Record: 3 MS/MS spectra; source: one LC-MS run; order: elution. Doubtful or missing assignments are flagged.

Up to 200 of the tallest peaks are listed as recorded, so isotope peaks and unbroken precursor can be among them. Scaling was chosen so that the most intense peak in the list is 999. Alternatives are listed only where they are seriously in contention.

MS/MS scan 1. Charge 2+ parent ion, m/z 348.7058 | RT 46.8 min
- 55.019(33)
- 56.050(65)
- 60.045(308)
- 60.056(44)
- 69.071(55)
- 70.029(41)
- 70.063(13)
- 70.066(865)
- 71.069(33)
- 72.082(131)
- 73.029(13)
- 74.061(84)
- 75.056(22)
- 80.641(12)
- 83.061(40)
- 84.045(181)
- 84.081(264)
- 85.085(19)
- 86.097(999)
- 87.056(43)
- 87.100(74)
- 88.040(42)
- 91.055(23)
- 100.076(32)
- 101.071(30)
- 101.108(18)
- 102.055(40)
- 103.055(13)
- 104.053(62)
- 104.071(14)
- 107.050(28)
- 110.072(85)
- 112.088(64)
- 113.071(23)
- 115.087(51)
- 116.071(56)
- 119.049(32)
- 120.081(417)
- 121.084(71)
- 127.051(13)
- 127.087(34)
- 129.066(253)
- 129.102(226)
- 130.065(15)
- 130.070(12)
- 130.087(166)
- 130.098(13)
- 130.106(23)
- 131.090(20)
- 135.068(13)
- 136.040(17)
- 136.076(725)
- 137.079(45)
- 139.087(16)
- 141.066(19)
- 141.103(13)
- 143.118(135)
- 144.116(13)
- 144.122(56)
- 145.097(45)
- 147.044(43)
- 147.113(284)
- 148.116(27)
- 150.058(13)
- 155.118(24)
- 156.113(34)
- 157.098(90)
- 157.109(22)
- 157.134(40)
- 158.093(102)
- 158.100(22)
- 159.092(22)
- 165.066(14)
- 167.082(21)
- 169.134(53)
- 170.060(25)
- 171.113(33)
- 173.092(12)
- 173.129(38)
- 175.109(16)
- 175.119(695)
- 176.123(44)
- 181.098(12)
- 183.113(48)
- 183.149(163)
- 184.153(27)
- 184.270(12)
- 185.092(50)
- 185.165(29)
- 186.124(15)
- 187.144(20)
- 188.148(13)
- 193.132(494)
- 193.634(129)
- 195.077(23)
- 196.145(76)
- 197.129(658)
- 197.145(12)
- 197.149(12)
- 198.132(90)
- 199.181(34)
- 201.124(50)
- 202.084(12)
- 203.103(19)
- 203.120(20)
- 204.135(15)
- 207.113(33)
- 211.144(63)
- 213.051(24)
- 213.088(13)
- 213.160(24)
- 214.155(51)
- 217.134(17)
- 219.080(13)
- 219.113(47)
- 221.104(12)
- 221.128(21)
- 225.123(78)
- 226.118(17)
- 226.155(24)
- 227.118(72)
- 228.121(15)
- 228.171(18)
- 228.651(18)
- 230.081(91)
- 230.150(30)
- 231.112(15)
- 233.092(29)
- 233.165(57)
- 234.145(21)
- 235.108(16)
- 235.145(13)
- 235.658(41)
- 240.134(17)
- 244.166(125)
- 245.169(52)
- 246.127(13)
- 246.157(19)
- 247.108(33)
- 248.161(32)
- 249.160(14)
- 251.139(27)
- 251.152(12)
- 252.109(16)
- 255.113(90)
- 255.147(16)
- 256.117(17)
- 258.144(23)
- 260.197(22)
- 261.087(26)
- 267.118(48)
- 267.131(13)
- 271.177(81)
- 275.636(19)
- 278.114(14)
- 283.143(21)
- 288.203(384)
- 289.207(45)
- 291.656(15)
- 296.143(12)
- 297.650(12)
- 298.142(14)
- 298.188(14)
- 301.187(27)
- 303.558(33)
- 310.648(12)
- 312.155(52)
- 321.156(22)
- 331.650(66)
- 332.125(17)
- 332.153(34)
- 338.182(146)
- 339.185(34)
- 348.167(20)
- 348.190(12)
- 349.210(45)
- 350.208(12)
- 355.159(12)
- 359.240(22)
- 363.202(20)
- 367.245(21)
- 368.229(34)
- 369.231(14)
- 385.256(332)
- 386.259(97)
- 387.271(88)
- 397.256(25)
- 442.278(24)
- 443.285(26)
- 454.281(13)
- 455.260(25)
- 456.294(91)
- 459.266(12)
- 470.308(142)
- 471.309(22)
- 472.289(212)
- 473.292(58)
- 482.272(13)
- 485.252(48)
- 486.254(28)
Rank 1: no confident match
Neutral mass: 695.397 Da

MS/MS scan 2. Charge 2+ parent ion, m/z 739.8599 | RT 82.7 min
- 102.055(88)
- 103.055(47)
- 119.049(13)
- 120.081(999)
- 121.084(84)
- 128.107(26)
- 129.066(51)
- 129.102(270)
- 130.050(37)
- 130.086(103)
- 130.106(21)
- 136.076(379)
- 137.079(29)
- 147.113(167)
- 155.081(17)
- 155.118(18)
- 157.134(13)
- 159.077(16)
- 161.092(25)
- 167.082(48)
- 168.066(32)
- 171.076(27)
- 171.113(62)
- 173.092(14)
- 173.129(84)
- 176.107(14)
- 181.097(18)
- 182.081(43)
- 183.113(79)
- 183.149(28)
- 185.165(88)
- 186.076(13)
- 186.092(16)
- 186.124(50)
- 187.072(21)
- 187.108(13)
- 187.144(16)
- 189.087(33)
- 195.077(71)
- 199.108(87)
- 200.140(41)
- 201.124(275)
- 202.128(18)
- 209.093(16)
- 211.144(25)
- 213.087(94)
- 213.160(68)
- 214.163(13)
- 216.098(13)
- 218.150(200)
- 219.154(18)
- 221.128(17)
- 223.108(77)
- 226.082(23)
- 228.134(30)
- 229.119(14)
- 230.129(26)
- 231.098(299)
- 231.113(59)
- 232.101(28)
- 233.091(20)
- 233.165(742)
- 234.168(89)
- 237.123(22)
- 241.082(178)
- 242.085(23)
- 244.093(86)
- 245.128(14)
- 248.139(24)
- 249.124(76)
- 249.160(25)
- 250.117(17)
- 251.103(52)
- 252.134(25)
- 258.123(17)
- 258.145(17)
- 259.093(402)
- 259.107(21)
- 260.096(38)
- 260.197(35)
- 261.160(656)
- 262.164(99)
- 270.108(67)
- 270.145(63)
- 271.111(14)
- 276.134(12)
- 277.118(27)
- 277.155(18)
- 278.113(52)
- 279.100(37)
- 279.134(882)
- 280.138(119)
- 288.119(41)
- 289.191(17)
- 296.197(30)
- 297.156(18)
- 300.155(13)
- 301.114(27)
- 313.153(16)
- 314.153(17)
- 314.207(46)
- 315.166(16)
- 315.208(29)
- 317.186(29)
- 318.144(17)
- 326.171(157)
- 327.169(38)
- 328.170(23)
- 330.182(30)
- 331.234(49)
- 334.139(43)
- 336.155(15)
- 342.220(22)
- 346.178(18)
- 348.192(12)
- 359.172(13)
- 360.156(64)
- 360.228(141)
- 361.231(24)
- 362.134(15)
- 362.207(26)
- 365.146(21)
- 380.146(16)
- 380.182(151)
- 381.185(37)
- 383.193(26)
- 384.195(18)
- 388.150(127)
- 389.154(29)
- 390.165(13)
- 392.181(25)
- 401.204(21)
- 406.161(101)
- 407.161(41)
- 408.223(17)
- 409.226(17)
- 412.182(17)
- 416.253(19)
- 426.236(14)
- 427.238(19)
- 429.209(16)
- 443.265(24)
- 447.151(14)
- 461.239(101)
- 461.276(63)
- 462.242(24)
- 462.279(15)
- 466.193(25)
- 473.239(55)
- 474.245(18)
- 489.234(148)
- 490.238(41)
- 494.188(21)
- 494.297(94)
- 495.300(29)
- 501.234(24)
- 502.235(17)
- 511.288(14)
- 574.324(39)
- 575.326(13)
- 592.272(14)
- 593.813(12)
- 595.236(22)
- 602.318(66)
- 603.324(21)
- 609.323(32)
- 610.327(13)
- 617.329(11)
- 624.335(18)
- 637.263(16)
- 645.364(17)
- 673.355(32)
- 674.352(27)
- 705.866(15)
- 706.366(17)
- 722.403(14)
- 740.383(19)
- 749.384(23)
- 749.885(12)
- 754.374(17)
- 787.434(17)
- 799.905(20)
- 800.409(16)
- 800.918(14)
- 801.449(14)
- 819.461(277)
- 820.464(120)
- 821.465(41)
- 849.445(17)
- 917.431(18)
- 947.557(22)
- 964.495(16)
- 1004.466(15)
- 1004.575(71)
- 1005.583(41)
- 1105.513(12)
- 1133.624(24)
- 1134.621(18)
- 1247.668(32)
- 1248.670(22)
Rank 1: no confident match
Neutral mass: 1477.705 Da

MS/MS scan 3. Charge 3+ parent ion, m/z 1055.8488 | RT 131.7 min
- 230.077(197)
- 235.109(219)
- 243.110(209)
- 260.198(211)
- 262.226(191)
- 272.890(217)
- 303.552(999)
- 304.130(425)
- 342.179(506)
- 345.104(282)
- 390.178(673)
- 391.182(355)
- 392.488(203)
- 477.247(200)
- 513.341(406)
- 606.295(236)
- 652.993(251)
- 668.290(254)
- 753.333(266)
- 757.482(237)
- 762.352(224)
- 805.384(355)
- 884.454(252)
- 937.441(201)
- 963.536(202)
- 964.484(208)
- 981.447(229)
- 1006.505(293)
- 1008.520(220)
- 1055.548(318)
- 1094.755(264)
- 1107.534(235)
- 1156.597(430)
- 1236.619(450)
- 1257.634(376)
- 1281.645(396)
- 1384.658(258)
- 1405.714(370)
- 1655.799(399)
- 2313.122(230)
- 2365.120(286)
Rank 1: no reliable match
Neutral mass: 3164.525 Da

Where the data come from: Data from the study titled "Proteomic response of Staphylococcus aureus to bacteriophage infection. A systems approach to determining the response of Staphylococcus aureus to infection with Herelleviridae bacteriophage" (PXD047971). Sample source (organism): Staphylococcus aureus. Conditions of this sample: strain: SA191REV (sequence type 239); material: cells; medium: LB. Proteins were cut into peptides with trypsin. Acquisition was done on Q Exactive HF.